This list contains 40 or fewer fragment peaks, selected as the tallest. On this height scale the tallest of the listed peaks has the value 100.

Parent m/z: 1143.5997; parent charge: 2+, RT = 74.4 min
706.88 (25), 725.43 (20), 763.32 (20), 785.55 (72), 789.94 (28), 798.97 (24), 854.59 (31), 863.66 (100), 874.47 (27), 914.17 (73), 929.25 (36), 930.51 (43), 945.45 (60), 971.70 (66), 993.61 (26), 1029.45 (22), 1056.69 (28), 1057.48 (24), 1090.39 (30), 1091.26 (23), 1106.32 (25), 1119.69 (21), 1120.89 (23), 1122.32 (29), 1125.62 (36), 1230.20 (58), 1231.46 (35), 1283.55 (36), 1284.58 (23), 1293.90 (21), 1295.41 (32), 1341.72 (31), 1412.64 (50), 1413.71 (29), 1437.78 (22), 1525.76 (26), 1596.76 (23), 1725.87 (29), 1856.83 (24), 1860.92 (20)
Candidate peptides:
* AGTDDLRESPQLELAEMLIGK | 99%
Theoretical neutral mass: 2285.1573 Da | Error: +12.0 ppm | Bond coverage: 9 of 20 | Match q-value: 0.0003 | Observed mass: 2285.185 Da | Residues the ladder does not order: A1-D4, L6-S9, P10-L12, L18-K21
Peak assignments: 706.88 b13(2+), 763.32 b14(2+), 798.97 b15(2+), 863.66 b16(2+), 874.47 y8, 914.17 y16(2+), 945.45 b9, 971.70 y17(2+), 1283.55 b12, 1284.58 b12 isotope, 1341.72 y12, 1412.64 b13, 1413.71 b13 isotope, 1525.76 b14, 1596.76 b15, 1725.87 b16, 1856.83 b17

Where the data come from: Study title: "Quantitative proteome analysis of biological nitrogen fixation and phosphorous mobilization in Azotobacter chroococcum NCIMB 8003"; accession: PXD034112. Recorded for this sample: organism: Azotobacter chroococcum; strain: NCIMB 8003; material: cells. The proteins had been digested by trypsin. Measured on Orbitrap Fusion (CID). The fragment scans are low resolution (about ±0.5 m/z).